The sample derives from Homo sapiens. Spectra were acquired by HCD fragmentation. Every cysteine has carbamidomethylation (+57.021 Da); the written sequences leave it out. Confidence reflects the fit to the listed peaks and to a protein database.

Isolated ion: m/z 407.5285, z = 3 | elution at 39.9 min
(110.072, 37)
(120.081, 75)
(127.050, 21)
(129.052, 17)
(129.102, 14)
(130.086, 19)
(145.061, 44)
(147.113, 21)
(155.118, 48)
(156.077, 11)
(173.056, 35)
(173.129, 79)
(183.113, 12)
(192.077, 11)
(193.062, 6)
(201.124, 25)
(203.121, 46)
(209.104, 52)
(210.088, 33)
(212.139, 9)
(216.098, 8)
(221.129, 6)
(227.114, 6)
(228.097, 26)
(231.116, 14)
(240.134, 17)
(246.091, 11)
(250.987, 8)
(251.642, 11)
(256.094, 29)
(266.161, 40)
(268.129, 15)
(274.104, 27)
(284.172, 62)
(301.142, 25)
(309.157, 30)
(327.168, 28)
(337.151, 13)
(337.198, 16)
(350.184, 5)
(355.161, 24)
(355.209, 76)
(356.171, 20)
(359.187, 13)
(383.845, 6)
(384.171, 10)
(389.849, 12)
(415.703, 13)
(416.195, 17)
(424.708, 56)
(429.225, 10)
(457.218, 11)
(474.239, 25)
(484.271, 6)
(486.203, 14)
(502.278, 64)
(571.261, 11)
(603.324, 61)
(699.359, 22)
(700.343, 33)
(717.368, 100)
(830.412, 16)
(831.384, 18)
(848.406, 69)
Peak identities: y1 +K = 147.11 | y2 +H = 284.17 | y3 +A = 355.21 | y4 +F = 502.28 | y4^2+ = 251.64 | y5 +T = 603.32 | y6 +N = 717.37 | y6^2+ = 359.19 | y7 +M = 848.41 | y7^2+ = 424.71 | y8^2+ +V = 474.24 | b2 +DG = 173.06 | b3 +T = 274.10 | y1-H2O = 129.10 | y1-NH3 = 130.09 | y2-H2O = 266.16 | y3-H2O = 337.20 | y6-H2O = 699.36 | y6-NH3 = 700.34 | y6-H2O^2+ = 350.18 | y7-NH3 = 831.38 | y7-H2O^2+ = 415.70 | y7-NH3^2+ = 416.20 | b3-H2O = 256.09 | b4-H2O = 355.16 | b5-H2O = 486.20 | a2 = 145.06 | TV-CO internal = 173.13 | TV-H2O internal = 183.11 | TV internal = 201.12 | VM-CO internal = 203.12 | AH internal = 209.10 | NT internal = 216.10 | VM internal = 231.12 | MN internal = 246.09 | FAH internal = 356.17 | TFAH internal = 457.22 | H immonium = 110.07 | F immonium = 120.08
Peptide matches:
* DGTVMNTFAHK	99%
Mods: none | Monoisotopic mass: 1219.5656 Da | Mass error: -1.5 ppm | Share of listed intensity explained: 77% | Backbone bonds with an ion: 9 of 10 | From protein: Heat shock protein beta-7 (HSPB7, Q9UBY9) | Protein positions: 115-125 | Species: Homo sapiens | Precursor neutral mass: 1219.564 Da | Residues whose order the peaks leave open: D1-G2